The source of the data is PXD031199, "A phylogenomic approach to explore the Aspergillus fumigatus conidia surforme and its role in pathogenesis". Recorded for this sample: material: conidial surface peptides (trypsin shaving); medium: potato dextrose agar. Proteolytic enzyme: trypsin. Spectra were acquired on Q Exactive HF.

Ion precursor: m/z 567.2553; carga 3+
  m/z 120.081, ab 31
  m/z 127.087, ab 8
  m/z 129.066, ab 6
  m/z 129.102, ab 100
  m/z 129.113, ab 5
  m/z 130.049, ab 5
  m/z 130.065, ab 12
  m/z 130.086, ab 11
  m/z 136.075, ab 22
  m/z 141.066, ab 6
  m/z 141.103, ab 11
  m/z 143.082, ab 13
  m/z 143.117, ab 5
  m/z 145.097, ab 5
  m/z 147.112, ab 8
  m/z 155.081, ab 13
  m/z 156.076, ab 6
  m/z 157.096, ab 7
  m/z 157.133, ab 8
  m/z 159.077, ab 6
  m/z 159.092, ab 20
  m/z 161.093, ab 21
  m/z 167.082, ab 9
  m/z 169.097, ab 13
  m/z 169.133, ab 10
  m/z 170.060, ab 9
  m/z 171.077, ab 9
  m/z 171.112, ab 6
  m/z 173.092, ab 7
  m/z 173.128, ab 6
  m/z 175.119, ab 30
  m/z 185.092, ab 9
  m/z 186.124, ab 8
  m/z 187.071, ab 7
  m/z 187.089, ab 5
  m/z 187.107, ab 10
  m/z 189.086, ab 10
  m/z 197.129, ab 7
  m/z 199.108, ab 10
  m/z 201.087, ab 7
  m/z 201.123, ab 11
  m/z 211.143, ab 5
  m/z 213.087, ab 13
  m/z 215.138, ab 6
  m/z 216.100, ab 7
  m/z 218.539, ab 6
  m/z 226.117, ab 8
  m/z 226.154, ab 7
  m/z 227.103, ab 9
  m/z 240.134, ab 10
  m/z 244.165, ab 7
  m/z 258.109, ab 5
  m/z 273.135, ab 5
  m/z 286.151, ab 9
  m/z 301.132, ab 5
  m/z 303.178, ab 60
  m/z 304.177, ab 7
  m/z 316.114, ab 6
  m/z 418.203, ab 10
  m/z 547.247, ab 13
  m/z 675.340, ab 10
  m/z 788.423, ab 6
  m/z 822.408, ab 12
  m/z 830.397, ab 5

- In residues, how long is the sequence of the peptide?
  Residues: 13.

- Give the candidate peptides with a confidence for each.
  - STNWQNM[+15.9949]FKEDQR | 0.99

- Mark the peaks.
  303.178 -> y2, 120.081 -> immonium F, 175.119 -> y1, 161.093 -> a2, 159.092 -> immonium W, 547.247 -> y4, 822.408 -> y6, 418.203 -> y3, 189.086 -> b2, 675.340 -> y5, 171.077 -> b2-H2O, 286.151 -> y2-NH3, 129.113 -> immonium R